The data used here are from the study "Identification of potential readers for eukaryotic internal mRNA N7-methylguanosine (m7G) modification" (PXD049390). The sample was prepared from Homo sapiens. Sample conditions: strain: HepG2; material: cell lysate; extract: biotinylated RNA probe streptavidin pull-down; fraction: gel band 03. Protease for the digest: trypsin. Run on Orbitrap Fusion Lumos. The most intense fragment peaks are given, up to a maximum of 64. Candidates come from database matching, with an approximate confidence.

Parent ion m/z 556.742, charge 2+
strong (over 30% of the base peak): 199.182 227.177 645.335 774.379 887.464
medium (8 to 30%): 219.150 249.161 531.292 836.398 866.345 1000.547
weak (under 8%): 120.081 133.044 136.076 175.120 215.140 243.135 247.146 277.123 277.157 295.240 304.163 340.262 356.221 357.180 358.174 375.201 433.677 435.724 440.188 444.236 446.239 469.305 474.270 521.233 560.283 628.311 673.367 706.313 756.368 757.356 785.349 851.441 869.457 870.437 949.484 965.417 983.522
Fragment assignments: 175.120: y1 | 521.233: y3 | 706.313: y5 | 866.345: y6 | 433.677: y6(2+) | 965.417: y7 | 247.146: b2 | 219.150: a2 | 120.081: F immonium | 133.044: C(cam) immonium
Putative peptide: FVC(+57.02)GQC(+57.02)WR
Reliability: 90%
Modified residues: carbamidomethylation on C3 and carbamidomethylation on C6
Molecular formula: C48H69N15O12S2
Calculated monoisotopic mass: 1111.4692 Da
Intensity explained: 9%
Cleavages seen: 5 of 7
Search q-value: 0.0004
From protein: Zinc finger CCCH domain-containing protein 7B (ZC3H7B, Q9UGR2)
Organism: Homo sapiens
Measured neutral mass: 1111.469 Da
Stretches of unproven order: G4-Q5, C6-W7
Probable co-eluting peptide: ILIENGVAER, 2+, precursor 557.32. Ions: 227.177: b2 | 304.163: y2 | 340.262: b3 | 375.201: y3 | 469.305: b4 | 474.270: y4 | 531.292: y5 | 645.335: y6 | 774.379: y7 | 887.464: y8 | 1000.547: y9